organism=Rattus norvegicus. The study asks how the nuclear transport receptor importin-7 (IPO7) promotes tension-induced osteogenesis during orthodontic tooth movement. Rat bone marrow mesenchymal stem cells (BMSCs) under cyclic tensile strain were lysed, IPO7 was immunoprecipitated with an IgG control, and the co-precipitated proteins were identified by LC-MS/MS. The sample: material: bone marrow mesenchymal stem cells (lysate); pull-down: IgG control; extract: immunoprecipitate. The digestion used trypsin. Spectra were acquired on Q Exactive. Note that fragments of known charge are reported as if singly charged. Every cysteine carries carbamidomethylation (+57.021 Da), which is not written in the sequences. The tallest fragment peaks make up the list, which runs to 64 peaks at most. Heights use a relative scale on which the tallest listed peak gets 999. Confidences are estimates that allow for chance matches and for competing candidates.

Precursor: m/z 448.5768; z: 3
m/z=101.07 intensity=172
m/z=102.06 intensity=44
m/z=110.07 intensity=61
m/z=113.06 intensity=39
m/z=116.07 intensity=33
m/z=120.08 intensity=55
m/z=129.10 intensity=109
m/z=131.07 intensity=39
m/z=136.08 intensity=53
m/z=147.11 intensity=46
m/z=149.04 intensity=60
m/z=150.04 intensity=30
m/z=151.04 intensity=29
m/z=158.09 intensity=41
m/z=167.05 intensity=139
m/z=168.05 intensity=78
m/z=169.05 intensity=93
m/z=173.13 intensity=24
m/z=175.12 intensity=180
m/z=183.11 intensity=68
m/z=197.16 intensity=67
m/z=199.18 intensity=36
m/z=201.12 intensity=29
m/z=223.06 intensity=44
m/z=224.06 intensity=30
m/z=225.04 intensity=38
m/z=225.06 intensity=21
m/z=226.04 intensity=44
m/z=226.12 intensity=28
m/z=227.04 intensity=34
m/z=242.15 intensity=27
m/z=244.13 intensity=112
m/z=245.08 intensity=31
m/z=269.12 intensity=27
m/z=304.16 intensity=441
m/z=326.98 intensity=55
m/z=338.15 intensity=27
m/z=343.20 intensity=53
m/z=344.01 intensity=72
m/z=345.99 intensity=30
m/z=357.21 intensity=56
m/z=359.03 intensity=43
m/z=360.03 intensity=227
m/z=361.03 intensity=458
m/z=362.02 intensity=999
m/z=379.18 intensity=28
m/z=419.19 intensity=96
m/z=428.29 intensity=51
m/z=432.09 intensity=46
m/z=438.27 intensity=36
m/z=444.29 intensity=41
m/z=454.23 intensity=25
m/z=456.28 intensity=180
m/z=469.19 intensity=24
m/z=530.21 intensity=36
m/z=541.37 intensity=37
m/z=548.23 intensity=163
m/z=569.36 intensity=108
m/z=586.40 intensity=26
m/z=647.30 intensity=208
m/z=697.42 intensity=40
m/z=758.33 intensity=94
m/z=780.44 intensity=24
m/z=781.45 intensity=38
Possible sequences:
1. KDVLLQVEDER | 99%
Monoisotopic mass: 1342.7092 Da
Precursor error: -0.5 ppm
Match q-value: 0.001
Protein: Myosin-9 (Myh9, Q62812)
Taxon: Rattus norvegicus
Precursor neutral mass: 1342.709 Da
Residues whose order the peaks leave open: K1-D2
Assignments: 101.07 -> immonium Q, 102.06 -> immonium E, 158.09 -> y1-NH3, 175.12 -> y1, 226.12 -> b2-H2O, 244.13 -> b2, 304.16 -> y2, 343.20 -> b3, 379.18 -> y6-H2O^2+, 419.19 -> y3, 428.29 -> a4, 438.27 -> b4-H2O, 456.28 -> b4, 530.21 -> y4-H2O, 541.37 -> a5, 548.23 -> y4, 569.36 -> b5, 647.30 -> y5, 697.42 -> b6, 758.33 -> y6-NH3